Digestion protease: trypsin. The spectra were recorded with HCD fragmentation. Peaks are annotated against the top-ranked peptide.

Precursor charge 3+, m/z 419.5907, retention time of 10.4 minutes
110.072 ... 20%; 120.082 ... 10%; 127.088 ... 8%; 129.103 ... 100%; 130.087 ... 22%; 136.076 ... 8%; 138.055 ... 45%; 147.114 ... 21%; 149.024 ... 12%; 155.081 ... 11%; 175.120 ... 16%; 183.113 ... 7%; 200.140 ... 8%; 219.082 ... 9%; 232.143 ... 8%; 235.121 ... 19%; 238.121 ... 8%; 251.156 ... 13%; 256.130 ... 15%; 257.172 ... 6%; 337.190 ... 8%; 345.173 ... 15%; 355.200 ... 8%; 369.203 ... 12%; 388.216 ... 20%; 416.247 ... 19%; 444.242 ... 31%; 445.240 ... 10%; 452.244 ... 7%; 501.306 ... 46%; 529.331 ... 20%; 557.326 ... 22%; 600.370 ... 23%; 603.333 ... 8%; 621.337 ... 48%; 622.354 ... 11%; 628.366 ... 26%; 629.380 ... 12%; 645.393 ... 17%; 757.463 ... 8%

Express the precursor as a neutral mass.
1255.750 Da; that is (m/z − 1.00728) times 3.

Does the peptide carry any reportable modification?
No, none.

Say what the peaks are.
mz,ion
129.103,y1-H2O
130.087,y1-NH3
147.114,y1
238.121,internal-PGT-H2O
251.156,y5^2
256.130,internal-PGT
345.173,b3
355.200,internal-PGTV
416.247,a4
444.242,b4
501.306,y5
529.331,a5
557.326,b5
600.370,a6
628.366,b6

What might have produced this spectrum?
RGMVLAKPGTVK (confident, 99%)

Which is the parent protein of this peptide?
Elongation factor Tu, mitochondrial (TUF1, P02992), residues 328 to 339.

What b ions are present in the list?
b3, b4, b5 and b6.

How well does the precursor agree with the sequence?
Computed m/z 419.5884, giving +5.4 ppm error.